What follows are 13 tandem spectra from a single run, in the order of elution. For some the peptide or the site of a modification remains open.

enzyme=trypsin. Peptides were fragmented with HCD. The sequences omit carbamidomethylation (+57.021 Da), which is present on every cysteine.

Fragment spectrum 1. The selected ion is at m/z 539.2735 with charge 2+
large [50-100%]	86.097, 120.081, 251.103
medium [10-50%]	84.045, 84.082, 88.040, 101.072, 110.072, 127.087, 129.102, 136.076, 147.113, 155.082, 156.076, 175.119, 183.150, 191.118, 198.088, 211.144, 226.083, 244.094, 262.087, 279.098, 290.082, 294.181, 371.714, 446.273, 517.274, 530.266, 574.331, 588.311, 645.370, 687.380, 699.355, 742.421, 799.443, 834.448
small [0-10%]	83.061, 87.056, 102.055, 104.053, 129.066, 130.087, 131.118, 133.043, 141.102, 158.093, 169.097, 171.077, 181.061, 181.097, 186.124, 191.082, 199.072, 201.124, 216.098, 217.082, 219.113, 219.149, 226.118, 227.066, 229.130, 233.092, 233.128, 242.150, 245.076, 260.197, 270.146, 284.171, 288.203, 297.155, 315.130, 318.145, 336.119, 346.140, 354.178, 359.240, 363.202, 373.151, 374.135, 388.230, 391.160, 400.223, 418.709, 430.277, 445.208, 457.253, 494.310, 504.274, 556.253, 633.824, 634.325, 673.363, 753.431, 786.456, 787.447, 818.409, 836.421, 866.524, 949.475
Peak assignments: 175.12 [y1 +R]; 388.23 [y3 +NV]; 517.27 [y4 +E]; 588.31 [y5 +A]; 687.38 [y6 +V]; 834.45 [y7 +F]; 949.48 [y8 +D]; 244.09 [b2 +QD]; 391.16 [b3 +F]; 158.09 [y1-NH3]; 226.08 [b2-H2O]; 227.07 [b2-NH3]; 373.15 [b3-H2O]; 374.14 [b3-NH3]; 101.07 [a1]; 216.10 [a2]; 530.27 [parent-H2O^2+]; 315.13 [int(AEN)]; 84.05 [immonium E-H2O]; 87.06 [immonium N]; 88.04 [immonium D]; 102.06 [immonium E]; 120.08 [immonium F]
Putative peptide: QDFVAENVR
Probability correct: 98%

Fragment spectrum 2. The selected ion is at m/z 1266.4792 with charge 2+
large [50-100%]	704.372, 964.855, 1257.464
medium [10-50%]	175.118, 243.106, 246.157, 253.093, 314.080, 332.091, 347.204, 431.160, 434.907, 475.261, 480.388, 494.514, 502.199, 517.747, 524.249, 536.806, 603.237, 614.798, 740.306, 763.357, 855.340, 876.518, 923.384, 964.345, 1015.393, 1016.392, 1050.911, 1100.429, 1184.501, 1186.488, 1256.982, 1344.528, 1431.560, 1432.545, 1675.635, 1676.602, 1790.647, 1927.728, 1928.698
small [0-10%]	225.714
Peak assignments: none
Putative peptide: no peptide assigned

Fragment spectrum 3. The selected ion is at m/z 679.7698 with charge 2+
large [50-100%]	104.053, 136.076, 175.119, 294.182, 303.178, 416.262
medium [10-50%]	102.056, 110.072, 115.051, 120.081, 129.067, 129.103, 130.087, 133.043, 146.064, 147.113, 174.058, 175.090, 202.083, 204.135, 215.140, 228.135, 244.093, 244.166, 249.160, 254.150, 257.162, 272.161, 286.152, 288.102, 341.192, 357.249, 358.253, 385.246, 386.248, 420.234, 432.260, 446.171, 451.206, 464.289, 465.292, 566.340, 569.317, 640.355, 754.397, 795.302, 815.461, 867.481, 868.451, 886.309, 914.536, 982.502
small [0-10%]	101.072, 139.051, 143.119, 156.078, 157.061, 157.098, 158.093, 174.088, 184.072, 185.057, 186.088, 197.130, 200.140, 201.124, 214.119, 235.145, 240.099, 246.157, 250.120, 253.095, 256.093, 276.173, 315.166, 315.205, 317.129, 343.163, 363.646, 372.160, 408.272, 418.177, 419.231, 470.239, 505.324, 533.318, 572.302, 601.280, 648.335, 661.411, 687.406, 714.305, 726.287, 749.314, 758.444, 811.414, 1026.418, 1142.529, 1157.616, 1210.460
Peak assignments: none
Putative peptide: no peptide assigned
Part of the spectrum fits: NDHSTNGCIAGGVECCDLNAHSVAR/4 at m/z 679.29, with 175.12 [y1]; 246.16 [y2]; 432.26 [y4]; 569.32 [y5]; 640.36 [y6]; 754.40 [y7]; 867.48 [y8]; 886.31 [b8]; 982.50 [y9]; 1142.53 [y10]

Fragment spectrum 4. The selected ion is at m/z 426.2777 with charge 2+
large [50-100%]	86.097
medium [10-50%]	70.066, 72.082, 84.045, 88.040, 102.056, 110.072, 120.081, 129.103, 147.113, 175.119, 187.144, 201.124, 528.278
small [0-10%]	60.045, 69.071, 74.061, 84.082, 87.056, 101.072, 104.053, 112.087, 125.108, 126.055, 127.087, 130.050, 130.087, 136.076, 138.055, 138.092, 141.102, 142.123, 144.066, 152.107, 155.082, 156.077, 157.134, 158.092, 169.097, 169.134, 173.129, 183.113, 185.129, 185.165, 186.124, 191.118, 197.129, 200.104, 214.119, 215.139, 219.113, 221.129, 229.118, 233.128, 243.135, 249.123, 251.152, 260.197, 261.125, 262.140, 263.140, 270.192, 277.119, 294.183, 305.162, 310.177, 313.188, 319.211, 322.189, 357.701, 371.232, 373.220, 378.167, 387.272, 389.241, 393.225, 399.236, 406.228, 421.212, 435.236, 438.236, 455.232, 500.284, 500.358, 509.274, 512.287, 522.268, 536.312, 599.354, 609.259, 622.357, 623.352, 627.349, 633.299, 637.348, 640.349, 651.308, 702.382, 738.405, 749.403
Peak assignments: none
Putative peptide: unassigned

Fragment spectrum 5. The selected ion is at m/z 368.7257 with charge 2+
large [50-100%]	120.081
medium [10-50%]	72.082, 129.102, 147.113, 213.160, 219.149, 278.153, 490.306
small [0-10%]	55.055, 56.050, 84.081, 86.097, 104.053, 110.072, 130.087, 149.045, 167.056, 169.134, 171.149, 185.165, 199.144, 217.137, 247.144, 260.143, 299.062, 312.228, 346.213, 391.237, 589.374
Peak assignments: none
Putative peptide: unidentified

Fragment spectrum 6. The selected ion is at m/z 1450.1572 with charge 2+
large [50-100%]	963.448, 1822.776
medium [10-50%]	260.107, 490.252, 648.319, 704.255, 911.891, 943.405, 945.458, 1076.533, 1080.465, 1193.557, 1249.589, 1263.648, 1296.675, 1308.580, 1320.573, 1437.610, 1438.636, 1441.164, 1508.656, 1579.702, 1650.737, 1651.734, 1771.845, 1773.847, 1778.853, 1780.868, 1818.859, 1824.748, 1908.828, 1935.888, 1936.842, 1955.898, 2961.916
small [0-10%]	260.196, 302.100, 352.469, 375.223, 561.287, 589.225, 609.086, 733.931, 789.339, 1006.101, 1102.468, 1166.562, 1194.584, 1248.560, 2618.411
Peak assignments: none
Putative peptide: not identified

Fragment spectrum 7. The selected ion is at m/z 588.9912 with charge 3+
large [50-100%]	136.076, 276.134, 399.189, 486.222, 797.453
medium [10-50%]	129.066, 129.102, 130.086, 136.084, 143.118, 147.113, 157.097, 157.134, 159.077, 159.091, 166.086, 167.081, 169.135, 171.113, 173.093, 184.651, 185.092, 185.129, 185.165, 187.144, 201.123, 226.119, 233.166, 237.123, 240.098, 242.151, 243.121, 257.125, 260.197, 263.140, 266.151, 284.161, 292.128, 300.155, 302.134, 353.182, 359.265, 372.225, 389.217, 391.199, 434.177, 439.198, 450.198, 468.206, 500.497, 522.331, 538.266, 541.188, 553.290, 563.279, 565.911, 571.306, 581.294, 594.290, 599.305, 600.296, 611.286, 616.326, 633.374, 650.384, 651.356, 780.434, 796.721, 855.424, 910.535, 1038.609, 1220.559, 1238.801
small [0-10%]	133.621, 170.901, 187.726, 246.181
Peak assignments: none
Putative peptide: no peptide assigned

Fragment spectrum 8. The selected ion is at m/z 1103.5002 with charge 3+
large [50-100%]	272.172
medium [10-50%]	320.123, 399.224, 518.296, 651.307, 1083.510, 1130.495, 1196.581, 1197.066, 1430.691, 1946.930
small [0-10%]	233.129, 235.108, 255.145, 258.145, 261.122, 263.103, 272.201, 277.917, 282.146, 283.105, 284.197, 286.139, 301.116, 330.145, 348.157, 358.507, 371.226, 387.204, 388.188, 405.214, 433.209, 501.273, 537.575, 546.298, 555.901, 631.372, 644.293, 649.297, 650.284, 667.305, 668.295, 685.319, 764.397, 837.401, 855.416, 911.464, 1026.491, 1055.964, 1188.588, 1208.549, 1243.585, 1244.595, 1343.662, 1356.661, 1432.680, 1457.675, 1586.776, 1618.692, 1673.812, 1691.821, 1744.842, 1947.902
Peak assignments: none
Putative peptide: unknown

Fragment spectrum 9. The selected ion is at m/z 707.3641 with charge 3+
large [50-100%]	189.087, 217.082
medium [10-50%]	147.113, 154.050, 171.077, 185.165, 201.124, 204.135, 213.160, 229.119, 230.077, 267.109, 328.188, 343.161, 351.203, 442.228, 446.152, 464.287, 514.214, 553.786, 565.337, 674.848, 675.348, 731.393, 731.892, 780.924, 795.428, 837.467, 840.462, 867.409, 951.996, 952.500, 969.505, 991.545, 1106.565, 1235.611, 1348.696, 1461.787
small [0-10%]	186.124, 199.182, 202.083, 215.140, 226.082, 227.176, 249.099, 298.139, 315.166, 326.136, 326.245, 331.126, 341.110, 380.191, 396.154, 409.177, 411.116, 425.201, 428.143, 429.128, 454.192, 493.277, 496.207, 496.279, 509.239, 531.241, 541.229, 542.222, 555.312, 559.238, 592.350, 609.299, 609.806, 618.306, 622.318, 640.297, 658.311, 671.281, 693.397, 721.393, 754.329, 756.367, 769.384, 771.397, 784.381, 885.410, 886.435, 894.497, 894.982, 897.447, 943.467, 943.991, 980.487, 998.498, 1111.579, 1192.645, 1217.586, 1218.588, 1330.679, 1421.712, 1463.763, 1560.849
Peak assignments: none
Putative peptide: not identified

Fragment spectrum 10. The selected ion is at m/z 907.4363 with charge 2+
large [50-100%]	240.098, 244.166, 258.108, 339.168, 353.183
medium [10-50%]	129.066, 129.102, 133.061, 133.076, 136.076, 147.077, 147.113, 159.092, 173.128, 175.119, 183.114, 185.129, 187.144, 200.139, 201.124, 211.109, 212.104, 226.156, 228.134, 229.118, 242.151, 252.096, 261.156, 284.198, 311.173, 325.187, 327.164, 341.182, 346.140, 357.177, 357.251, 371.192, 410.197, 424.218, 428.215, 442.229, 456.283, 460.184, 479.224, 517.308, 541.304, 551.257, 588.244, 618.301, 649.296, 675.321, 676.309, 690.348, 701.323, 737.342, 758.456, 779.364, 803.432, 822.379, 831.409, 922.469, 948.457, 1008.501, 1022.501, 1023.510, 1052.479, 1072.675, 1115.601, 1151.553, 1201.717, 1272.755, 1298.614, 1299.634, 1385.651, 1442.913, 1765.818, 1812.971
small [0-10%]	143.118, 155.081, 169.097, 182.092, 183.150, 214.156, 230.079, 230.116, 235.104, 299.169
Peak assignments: none
Putative peptide: unassigned
Part of the spectrum fits: EVQASFETVFGGNWNK/2 at m/z 906.94, with 147.11 [y1]; 229.12 [b2]; 261.16 [y2]; 357.18 [b3]; 428.22 [b4]; 618.30 [y5]; 675.32 [y6]; 1022.50 [y9]; 1151.55 [y10]; 1298.61 [y11]; 1385.65 [y12]

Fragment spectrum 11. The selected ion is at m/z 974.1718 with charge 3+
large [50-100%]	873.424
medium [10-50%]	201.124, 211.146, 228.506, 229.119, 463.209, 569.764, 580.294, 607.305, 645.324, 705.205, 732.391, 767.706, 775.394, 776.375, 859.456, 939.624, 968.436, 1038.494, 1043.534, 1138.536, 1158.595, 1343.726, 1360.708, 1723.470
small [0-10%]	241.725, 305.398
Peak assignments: 776.38 [y6]; 873.42 [y7 +P]; 1043.53 [y9 +GI]; 1138.54 [b11]; 569.76 [b11^2+]; 732.39 [b14^2+ +LIV]
Putative peptide: AIHEAMDAEIGLIVAITEGIPQQDMVR
Probability correct: 60%

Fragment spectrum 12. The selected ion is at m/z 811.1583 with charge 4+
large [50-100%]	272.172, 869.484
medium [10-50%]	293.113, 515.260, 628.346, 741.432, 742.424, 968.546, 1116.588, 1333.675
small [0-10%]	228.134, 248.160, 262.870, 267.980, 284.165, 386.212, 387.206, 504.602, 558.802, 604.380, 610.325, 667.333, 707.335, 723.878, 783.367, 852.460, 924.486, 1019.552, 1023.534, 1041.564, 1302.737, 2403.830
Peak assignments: none
Putative peptide: no reliable match

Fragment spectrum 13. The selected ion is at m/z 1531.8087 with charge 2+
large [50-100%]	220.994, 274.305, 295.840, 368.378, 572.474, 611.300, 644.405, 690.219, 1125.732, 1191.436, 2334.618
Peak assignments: 611.30 [b6]
Putative peptide: MISAHAGDILATELIVALWHNFNDRVR
Probability correct: 60%